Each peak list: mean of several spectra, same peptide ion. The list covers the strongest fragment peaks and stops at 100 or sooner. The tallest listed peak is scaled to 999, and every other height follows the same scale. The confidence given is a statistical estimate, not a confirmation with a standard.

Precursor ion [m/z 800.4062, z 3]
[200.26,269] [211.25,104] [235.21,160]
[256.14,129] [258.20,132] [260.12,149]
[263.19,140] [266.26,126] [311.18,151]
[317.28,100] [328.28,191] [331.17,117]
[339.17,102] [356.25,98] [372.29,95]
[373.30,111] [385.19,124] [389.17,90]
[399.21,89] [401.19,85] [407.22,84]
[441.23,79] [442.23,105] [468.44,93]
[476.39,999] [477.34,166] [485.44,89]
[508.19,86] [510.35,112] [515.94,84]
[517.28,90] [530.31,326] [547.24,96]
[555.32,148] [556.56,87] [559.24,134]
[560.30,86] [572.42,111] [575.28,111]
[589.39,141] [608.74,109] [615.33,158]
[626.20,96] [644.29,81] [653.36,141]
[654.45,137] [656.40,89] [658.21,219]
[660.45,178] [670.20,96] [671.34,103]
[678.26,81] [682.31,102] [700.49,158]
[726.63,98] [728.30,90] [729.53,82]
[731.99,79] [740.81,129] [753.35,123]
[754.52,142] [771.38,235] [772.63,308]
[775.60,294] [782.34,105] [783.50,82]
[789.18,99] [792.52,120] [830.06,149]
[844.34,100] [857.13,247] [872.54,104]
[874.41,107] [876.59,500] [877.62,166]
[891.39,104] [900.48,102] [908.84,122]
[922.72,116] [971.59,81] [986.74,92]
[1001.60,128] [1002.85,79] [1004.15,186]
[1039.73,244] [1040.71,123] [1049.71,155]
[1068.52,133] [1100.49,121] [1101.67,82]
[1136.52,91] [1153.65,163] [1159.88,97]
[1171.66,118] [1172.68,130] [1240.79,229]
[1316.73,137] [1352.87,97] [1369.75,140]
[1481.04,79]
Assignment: AQQAMQLMQESNYTDALPLL[Label:13C(6)]K
Match confidence: very strong, 99%
Elemental formula: C97[13C]6H169N27O34S2 | Calculated mass: 2398.1968 Da | Backbone bonds with an ion: 15 of 20 | Species: Escherichia coli
Interpreted peaks: 476.39 [y4]; 876.59 [y8]; 530.31 [b5]; 775.60 [y7]; 200.26 [b2 or b4^2+]; 1039.73 [y9]; 771.38 [b7]; 1240.79 [y11]; 658.21 [b6]; 328.28 [b3]; 660.45 [y6]; 477.34 [y4 iso1]; 877.62 [y8 iso1]; 1153.65 [y10]; 311.18 [b3-NH3]; 589.39 [y5]; 1369.75 [y12]; 266.26 [y2]; 753.35 [b7-H2O or b13-H2O^2+]; 1040.71 [y9 iso1]; 399.21 [b4]; 1481.04 [y13-NH3]

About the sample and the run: The biological material was derived from Escherichia coli. Fragmentation was carried out by HCD. Fragment masses are of low resolution, good to about 0.5 m/z.